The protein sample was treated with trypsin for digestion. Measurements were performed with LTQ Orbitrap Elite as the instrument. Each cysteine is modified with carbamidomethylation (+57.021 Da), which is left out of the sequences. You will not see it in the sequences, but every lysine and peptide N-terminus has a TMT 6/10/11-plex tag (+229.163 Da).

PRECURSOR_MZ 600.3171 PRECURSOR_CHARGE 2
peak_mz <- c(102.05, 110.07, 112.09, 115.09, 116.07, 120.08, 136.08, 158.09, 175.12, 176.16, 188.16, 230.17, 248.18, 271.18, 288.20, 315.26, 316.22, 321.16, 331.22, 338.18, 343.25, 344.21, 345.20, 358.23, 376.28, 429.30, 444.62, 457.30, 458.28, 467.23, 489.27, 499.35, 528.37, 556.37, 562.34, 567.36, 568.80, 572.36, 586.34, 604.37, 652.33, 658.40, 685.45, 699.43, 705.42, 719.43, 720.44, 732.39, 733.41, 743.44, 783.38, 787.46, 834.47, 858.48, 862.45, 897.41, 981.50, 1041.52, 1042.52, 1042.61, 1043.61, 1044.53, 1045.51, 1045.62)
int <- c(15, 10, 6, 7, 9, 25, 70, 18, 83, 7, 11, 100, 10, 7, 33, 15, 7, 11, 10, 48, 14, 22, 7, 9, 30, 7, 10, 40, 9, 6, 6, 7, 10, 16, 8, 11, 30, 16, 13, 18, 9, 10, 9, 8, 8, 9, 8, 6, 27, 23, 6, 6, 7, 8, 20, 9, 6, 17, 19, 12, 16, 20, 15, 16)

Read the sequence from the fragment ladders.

Precursor (2+) at m/z 600.3171: neutral mass 1198.620 Da.

Start at 19.018 (water plus a proton) and follow the y series from the C-terminus:
y1 175.12: +156.10 = R
y2 338.18: +163.06 = Y
y3 467.23: +129.05 = E
Beyond the last y ion, up to the whole peptide (MH+): 732.40 = an unassigned stretch

Stepping through the b ions from the N-terminus, beginning from a proton (1.007):
b1 344.21: +343.20 = N with the terminal +229.16
b2 457.30: +113.09 = L/I
b3 604.37: +147.07 = F
b4 733.41: +129.04 = E
b5 862.45: +129.04 = E
Subtract the last b ion from the whole peptide (MH+, less water): 319.17 = possibly R + Y (order not shown)

Matched to NLFEEYR, 1198.619 Da calc. The mass differences alone cannot distinguish L from I.

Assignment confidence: 0.99
Peak labels:
175.12	y1
338.18	y2
467.23	y3
344.21	b1
457.30	b2
604.37	b3
733.41	b4
862.45	b5
158.09	y1-NH3
321.16	y2-NH3
316.22	a1
429.30	a2
102.05	Imm-E
112.09	Imm-R-NH3
120.08	Imm-F
136.08	Imm-Y
230.17	intact tag